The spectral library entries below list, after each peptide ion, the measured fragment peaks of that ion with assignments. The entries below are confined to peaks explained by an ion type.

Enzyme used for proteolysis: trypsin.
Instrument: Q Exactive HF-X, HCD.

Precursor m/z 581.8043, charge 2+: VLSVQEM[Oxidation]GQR
(185.167,100%) (a2)
(950.447,93%) (y8)
(764.346,55%) (y6)
(213.163,52%) (b2)
(886.452,47%) (y8-CH4SO)
(282.185,29%) (b3-H2O)
(636.287,28%) (y5)
(159.115,23%) (int(SV-CO))
(300.196,21%) (b3)
(101.073,20%) (imm. Q)
(863.413,18%) (y7)
(700.348,18%) (y6-CH4SO)
(175.121,14%) (y1)
(507.241,14%) (y4)
(187.110,13%) (int(SV))
(382.676,11%) (y6^2+)
(572.285,10%) (y5-CH4SO)
(747.321,10%) (y6-NH3)
(799.412,9%) (y7-CH4SO)
(532.273,9%) (y9^2+)
(186.090,9%) (int(GQ))
(373.670,8%) (y6-H2O^2+)
(201.126,7%) (int(LS))
(228.137,7%) (int(VQ))
(432.211,6%) (y7^2+)
(573.301,6%) (parent-H2O^2+ iso1)
(381.256,6%) (b4-H2O)
(933.426,5%) (y8-NH3)
(572.799,4%) (parent-H2O^2+)
(315.170,4%) (int(SVQ))
(443.242,4%) (y4-CH4SO)
(746.337,4%) (y6-H2O)
(523.263,4%) (y9-H2O^2+)
(173.131,3%) (int(LS-CO))
(475.728,3%) (y8^2+)
Match probability: 0.99

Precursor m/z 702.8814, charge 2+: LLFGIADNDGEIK
(199.183,100%) (a2)
(861.406,94%) (y8)
(227.178,74%) (b2)
(120.083,58%) (imm. F)
(1031.513,55%) (y10)
(1178.584,54%) (y11)
(790.368,33%) (y7)
(318.186,30%) (int(LFG))
(233.168,20%) (int(LF-CO))
(431.269,19%) (b4)
(446.267,18%) (y4)
(974.489,18%) (y9)
(147.115,16%) (y1)
(205.100,14%) (int(FG))
(260.200,14%) (y2)
(403.277,12%) (a4)
(261.163,10%) (int(LF))
(129.104,10%) (y1-H2O)
(1291.679,7%) (y12)
(589.796,7%) (y11^2+)
(143.120,6%) (int(GI-CO))
(130.088,6%) (y1-NH3)
(171.115,5%) (int(GI))
(561.293,4%) (y5)
(185.131,4%) (int(IA))
(242.153,4%) (int(GIA))
(487.749,4%) (y9^2+)
(374.249,4%) (b3)
(389.226,4%) (int(FGIA))
(177.104,4%) (int(FG-CO))
(416.148,4%) (int(ADND))
Match probability: 0.99

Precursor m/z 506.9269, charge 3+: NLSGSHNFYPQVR
(499.305,100%) (y4)
(200.142,98%) (a2)
(136.078,65%) (imm. Y)
(646.320,50%) (y11^2+)
(923.485,35%) (y7)
(175.121,32%) (y1)
(662.372,32%) (y5)
(228.137,31%) (b2)
(110.073,31%) (imm. H)
(809.441,25%) (y6)
(120.083,20%) (imm. F)
(574.291,18%) (y9^2+)
(530.777,17%) (y8^2+)
(250.156,10%) (y4^2+)
(369.158,9%) (int(SGSH))
(637.813,9%) (y11-NH3^2+)
(482.281,8%) (y4-NH3)
(211.110,7%) (b2-NH3)
(637.316,6%) (y11-H2O^2+)
(402.252,5%) (y3)
(101.073,5%) (imm. Q)
(602.807,5%) (y10^2+)
(702.868,5%) (y12^2+)
Match probability: 0.99

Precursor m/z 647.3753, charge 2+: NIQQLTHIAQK
(200.142,100%) (a2)
(147.115,31%) (y1)
(525.300,29%) (y9-NH3^2+)
(129.104,27%) (y1-H2O)
(228.137,27%) (b2)
(1066.614,23%) (y9)
(524.805,20%) (y9-H2O^2+)
(697.408,20%) (y6)
(938.551,20%) (y8)
(346.213,20%) (y3)
(810.493,20%) (y7)
(1049.588,17%) (y9-NH3)
(101.073,17%) (imm. Q)
(356.197,14%) (b3)
(130.088,13%) (y1-NH3)
(921.527,13%) (y8-NH3)
(533.811,12%) (y9^2+)
(596.358,11%) (y5)
(257.128,11%) (int(QQ))
(459.298,9%) (y4)
(638.868,8%) (parent-NH3^2+)
(110.073,8%) (imm. H)
(590.356,8%) (y10^2+)
(258.148,8%) (y2-NH3)
(484.258,7%) (b4)
(948.539,7%) (b8)
(1019.569,7%) (b9)
(275.175,6%) (y2)
(597.349,5%) (b5)
(1048.612,5%) (y9-H2O)
(501.282,5%) (b9-H2O^2+)
(242.154,4%) (int(IQ))
(352.201,4%) (int(LTH))
(835.451,4%) (b7)
(257.164,4%) (y2-H2O)
(339.171,4%) (b3-NH3)
Match probability: 0.99